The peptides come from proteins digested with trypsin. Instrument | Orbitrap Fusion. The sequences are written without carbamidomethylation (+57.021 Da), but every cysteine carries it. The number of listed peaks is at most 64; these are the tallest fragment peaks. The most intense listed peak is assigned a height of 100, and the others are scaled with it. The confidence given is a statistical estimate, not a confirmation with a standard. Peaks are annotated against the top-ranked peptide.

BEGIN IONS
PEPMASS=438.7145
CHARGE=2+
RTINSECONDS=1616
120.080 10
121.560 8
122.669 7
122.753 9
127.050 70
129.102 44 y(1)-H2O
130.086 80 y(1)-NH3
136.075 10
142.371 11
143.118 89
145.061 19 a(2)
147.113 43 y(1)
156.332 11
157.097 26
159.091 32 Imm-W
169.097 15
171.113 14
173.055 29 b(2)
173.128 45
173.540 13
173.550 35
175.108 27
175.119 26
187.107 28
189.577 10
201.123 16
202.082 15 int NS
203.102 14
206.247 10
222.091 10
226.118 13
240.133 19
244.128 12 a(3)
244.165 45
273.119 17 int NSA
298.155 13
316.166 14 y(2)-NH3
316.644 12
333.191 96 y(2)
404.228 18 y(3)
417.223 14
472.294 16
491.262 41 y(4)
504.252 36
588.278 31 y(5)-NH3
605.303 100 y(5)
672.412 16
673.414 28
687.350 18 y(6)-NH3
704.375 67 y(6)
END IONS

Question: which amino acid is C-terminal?
Residue: lysine (K).

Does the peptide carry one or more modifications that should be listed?
No, none.

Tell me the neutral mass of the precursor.
Computed: 875.414 Da. Method: (m/z − 1.00728) × 2.

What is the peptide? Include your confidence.
GDVNSAWK
Assignment confidence: 99%

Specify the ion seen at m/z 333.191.
The annotation at m/z 333.191 is y(2), which stands for the last 2 residues (WK), charge 1+.

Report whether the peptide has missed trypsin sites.
It has none.

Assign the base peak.
m/z 605.303 is assigned as y(5), that is, the last 5 residues (NSAWK), charge 1+.

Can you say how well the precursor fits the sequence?
Theoretical m/z 438.7141; mass error +0.8 ppm.